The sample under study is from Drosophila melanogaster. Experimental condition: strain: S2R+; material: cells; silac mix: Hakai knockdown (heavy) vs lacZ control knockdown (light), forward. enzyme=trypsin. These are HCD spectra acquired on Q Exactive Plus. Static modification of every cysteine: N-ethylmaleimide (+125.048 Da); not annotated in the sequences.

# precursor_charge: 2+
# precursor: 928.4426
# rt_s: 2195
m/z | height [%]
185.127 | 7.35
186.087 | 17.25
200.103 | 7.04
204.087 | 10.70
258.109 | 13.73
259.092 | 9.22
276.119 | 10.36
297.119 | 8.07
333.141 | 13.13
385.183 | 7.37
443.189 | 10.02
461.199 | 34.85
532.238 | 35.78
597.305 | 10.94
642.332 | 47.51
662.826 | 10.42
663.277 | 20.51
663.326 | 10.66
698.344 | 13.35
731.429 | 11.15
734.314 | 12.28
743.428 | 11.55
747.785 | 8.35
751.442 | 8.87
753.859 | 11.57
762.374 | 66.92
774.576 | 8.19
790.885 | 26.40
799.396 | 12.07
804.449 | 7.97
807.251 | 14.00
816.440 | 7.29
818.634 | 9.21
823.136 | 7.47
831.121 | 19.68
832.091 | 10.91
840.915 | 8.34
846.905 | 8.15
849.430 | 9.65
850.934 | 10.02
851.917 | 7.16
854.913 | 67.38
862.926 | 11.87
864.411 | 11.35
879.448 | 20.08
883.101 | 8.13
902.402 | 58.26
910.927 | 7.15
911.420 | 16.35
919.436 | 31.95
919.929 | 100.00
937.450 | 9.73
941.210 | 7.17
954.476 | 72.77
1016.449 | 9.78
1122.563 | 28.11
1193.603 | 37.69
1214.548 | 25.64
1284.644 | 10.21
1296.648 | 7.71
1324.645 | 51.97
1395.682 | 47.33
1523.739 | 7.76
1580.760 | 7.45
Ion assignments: 276.12 is y2+ +QE, 333.14 is y3+ +G, 461.20 is y4+ +Q, 532.24 is y5+ +A, 663.28 is y6+ +M, 734.31 is y7+ +A, 902.40 is y9+ +PA, 1016.45 is y10+ +N, 1214.55 is y12+ +PT, 642.33 is b6+, 954.48 is b9+ +PTN, 1122.56 is b11+ +PA, 1193.60 is b12+ +A, 597.31 is b12++, 1324.65 is b13+ +M, 662.83 is b13++, 1395.68 is b14+ +A, 698.34 is b14++, 1523.74 is b15+ +Q, 762.37 is b15++, 1580.76 is b16+ +G, 790.89 is b16++, 854.91 is b17++ +Q, 258.11 is y2-H2O+, 259.09 is y2-NH3+, 443.19 is y4-H2O+, 937.45 is b9-NH3+, 753.86 is b15-NH3++, 1296.65 is a13+, 919.44 is prec-H2O++, 919.93 is prec-NH3++, 186.09 is int(QG), 200.10 is int(AQ), 385.18 is int(AQGQ), 663.33 is b13++ 13C
Top candidate: KRGGNEPTNPAAMAQGQE
Estimated confidence: confident
Mods: none
Chemical formula: C74H122N26O28S
Calculated monoisotopic mass: 1854.8643 Da
Precursor mass error: +3.4 ppm
Explained intensity: 76%
Cleavages seen: 10 of 17
Protein: T-complex protein 1 subunit gamma (CCT3, P48605)
Protein's organism: Drosophila melanogaster
Order not shown by the fragments: K1-E6, P7-T8, P10-A11